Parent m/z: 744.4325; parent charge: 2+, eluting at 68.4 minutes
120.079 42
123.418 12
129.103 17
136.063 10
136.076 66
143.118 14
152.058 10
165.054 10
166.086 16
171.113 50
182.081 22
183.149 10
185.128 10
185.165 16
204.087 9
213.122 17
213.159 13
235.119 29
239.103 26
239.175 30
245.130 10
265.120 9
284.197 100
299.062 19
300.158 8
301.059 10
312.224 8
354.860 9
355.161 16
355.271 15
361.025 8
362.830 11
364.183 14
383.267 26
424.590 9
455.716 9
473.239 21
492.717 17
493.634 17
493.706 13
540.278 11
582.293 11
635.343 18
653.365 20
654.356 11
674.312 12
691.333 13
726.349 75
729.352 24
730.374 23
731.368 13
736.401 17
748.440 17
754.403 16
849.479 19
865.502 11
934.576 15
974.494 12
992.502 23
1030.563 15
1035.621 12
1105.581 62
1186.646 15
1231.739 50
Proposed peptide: VALVLSTLHTLTYG
Probability: 99%
Modifications: none | Molecular formula: C69H114N16O20 | Monoisotopic mass: 1486.8395 Da | Precursor error: +7.3 ppm | Backbone bonds with an ion: 8 of 13 | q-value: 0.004 | Source protein: Metalloreductase STEAP3 (STEAP3, Q658P3) | Protein positions: 401-414 | Taxon: Homo sapiens
Fragment annotation: 239.10 [y2]; 691.33 [y6]; 992.50 [y9]; 1105.58 [y10]; 171.11 [b2]; 284.20 [b3]; 383.27 [b4]; 934.58 [b9]; 1035.62 [b10]; 974.49 [y9-H2O]; 1186.65 [y11-H2O]; 1231.74 [b12-H2O]; 143.12 [a2]; 355.27 [a4]; 136.08 [Imm-Y]

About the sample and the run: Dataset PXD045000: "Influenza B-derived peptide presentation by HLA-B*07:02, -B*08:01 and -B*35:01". Sample: Homo sapiens. Conditions of this sample: strain: C1R.B*35:01; material: B-lymphoblastoid cells; genotype: transfected with HLA-B*35:01; treatment: uninfected; extract: HLA class I peptides immunopurified with W6/32 antibody; fraction: pool 6. The peptides were measured without protease digestion. MS used: Q Exactive.